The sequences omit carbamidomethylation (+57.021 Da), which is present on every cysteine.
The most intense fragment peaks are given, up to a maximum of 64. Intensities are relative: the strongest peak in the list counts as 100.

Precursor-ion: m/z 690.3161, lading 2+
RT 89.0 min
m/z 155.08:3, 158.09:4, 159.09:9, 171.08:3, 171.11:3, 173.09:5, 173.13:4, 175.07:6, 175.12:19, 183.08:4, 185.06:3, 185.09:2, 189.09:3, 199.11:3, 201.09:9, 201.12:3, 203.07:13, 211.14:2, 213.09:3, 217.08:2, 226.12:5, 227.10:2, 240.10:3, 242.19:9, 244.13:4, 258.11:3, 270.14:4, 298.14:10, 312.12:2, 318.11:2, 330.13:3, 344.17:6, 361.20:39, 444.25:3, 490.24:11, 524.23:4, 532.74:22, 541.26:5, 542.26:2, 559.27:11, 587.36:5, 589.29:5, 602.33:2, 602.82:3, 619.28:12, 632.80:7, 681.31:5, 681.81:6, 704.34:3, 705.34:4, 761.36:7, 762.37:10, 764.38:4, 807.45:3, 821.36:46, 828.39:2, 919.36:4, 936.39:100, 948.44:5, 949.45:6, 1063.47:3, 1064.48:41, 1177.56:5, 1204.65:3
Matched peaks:
175.12 → y(1) +R
361.20 → y(2) +W
490.24 → y(3) +E
619.28 → y(4) +E
821.36 → y(6) +MA
936.39 → y(7) +D
1064.48 → y(8) +K
532.74 → y(8)(2+)
1177.56 → y(9) +L
589.29 → y(9)(2+)
632.80 → y(10)(2+) +S
203.07 → b(2) +DS
444.25 → b(4) +LK
559.27 → b(5) +D
158.09 → y(1)-NH3
344.17 → y(2)-NH3
919.36 → y(7)-NH3
524.23 → y(8)-NH3(2+)
185.06 → b(2)-H2O
298.14 → b(3)-H2O
541.26 → b(5)-H2O
175.07 → a(2)
681.31 → prec-H2O(2+)
681.81 → prec-NH3(2+)
173.09 → internal-AE-CO
173.13 → internal-SL-CO
183.08 → internal-AE-H2O
201.09 → internal-AE
201.12 → internal-SL
242.19 → internal-LK
244.13 → internal-KD
312.12 → internal-AEE-H2O
318.11 → internal-DMA
330.13 → internal-AEE
159.09 → W immonium
Candidates, best first: {"DSLKDMAEEWR": "almost certain"}
Modifications: none
Elemental formula: C58H90N16O21S
Monoisotopic mass: 1378.6187 Da
Precursor mass error: -0.8 ppm
Share of listed intensity explained: 81%
Bonds covered: 9 of 10
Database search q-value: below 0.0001
Taxon: Ruegeria pomeroyi
Precursor neutral mass: 1378.618 Da

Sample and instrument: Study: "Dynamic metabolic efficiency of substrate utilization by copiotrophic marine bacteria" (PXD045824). Organisms in this study: Alteromonas macleodii and Ruegeria pomeroyi DSS-3. Proteins were proteolysed with trypsin. Instrument for these spectra: Orbitrap Fusion.